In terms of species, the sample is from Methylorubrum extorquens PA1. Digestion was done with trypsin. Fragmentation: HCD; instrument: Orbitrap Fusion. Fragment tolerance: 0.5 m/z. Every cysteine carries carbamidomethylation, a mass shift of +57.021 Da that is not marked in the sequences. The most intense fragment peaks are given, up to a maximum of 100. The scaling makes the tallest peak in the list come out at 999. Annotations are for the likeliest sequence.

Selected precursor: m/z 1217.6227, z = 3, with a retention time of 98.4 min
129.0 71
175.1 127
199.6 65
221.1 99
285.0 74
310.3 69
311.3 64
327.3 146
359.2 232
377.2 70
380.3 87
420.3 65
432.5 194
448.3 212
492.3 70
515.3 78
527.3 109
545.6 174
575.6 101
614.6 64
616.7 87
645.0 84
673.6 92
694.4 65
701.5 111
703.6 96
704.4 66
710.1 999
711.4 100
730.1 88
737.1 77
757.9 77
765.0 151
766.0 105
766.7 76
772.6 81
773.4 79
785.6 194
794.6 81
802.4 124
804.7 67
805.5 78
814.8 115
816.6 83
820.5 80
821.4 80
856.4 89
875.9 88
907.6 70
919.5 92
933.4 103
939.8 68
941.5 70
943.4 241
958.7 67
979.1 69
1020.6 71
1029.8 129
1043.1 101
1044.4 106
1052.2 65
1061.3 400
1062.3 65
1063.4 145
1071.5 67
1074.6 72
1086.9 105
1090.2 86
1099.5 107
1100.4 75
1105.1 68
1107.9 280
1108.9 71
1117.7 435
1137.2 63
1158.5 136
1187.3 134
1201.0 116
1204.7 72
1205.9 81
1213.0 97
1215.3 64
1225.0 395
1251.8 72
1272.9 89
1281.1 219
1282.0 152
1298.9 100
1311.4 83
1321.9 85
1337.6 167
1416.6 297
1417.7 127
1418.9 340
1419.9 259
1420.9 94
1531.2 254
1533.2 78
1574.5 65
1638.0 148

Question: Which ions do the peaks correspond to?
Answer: 432.5 = y3; 545.6 = y4; 616.7 = y5; 673.6 = y6; 804.7 = y7; 919.5 = y8; 1020.6 = y9; 1107.9 = y10; 1321.9 = y12; 1418.9 = y13; 1061.3 = y20++; 1281.1 = y24++; 1337.6 = y25++; 1416.6 = y27++; 1638.0 = y32++; 820.5 = b8; 907.6 = b9; 1204.7 = b12; 814.8 = b16++; 943.4 = b19++; 1272.9 = b25++; 1215.3 = y23-H2O++; 703.6 = b7-H2O; 1108.9 = y10 isotope; 1419.9 = y13 isotope

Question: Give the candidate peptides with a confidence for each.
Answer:
* FTQAGSEVSALLGRIPSAVGYQPTLSTDMGALQER [0.99]

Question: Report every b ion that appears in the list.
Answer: b8, b9, b12, b16, b19 and b25.